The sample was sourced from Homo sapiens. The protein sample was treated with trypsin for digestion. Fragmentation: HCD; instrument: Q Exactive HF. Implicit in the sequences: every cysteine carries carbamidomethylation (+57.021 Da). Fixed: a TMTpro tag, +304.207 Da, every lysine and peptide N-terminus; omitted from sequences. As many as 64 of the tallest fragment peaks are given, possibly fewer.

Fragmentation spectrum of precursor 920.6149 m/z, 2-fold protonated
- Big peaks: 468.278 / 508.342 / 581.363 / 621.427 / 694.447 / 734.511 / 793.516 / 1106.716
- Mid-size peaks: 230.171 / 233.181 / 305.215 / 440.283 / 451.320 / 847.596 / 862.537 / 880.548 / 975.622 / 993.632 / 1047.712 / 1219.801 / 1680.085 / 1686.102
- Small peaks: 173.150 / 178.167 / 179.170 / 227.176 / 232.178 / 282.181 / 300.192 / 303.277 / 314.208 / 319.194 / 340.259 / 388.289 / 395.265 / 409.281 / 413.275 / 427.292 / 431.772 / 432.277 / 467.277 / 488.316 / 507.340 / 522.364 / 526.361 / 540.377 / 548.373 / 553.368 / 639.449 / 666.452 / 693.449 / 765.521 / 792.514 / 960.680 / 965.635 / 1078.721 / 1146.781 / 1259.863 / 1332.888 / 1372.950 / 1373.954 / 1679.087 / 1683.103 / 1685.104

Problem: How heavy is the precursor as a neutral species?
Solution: It comes to 1839.215 Da, via (m/z − 1.00728) × 2.

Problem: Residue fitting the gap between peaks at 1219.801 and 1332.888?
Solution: With a residue mass of 113.084, leucine or isoleucine (L/I) matches the gap of 113.087.

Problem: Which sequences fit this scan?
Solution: YILVSLILLGK
Confidence: firm
Other candidates: -

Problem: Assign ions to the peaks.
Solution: 227.176 (int(IL)), 282.181 (int(LVS-18)), 300.192 (int(LVS)), 305.215 (intact tag), 314.208 (int(SLI)), 340.259 (int(LIL)), 413.275 (int(ILVS)), 427.292 (int(SLIL)), 440.283 (a1), 451.320 (y1), 468.278 (b1), 508.342 (y2), 553.368 (a2), 581.363 (b2), 621.427 (y3), 666.452 (a3), 694.447 (b3), 734.511 (y4), 765.521 (a4), 793.516 (b4), 847.596 (y5), 862.537 (b5-18), 880.548 (b5), 960.680 (y6), 965.635 (a6), 975.622 (b6-18), 993.632 (b6), 1047.712 (y7), 1078.721 (a7), 1106.716 (b7), 1146.781 (y8), 1219.801 (b8), 1259.863 (y9), 1332.888 (b9), 1372.950 (y10), 1373.954 (y10 iso1)

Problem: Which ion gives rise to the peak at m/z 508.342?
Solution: The annotation at m/z 508.342 is y2, which stands for the last 2 residues (GK), charge 1+.

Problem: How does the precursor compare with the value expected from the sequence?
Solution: The calculated m/z comes out at 920.6120, for an error of +3.2 ppm.